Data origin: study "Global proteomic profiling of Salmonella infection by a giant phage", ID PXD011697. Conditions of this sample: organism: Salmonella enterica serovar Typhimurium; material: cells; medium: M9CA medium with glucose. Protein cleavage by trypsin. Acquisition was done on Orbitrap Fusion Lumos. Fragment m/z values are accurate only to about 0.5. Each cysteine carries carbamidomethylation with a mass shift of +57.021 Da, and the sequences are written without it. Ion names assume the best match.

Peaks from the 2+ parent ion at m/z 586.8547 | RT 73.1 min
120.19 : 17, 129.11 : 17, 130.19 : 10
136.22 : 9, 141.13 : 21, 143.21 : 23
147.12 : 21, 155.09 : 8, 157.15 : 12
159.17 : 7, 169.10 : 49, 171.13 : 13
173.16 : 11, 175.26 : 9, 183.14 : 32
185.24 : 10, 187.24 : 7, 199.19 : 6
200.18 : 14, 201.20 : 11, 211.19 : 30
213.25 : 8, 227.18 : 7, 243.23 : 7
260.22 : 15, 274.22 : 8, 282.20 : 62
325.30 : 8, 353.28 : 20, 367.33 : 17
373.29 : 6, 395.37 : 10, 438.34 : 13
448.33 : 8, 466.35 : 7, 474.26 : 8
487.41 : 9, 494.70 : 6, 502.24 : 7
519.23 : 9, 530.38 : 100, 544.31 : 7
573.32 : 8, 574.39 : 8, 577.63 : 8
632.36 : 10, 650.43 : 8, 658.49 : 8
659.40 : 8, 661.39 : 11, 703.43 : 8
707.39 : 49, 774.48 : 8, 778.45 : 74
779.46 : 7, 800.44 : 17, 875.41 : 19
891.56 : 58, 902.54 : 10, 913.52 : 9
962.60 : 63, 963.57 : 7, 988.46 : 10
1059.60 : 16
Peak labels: {"y1 +K": 147.12, "y2 +L": 260.22, "y3 +I": 373.29, "y4 +N": 487.41, "y5 +Y": 650.43, "y6 +G": 707.39, "y7 +A": 778.45, "y8 +L": 891.56, "y9 +A": 962.60, "y10 +P": 1059.60, "y10++": 530.38, "b2 +LP": 211.19, "b3 +A": 282.20, "b4 +L": 395.37, "b5 +A": 466.35, "b8 +GYN": 800.44, "b9 +I": 913.52, "y1-H2O": 129.11, "y2-NH3": 243.23, "y5-H2O": 632.36, "b5-H2O": 448.33, "a2": 183.14, "a4": 367.33, "a5": 438.34, "a7": 658.49, "immonium Y": 136.22, "y7 M+1": 779.46, "y9 M+1": 963.57}
Interpretation: LPALAGYNILK, 99%
Formula: C56H93N13O14
Calculated mass: 1171.6965 Da
Mass error: -1.4 ppm
Intensity explained: 63%
Cleavages seen: 10 of 10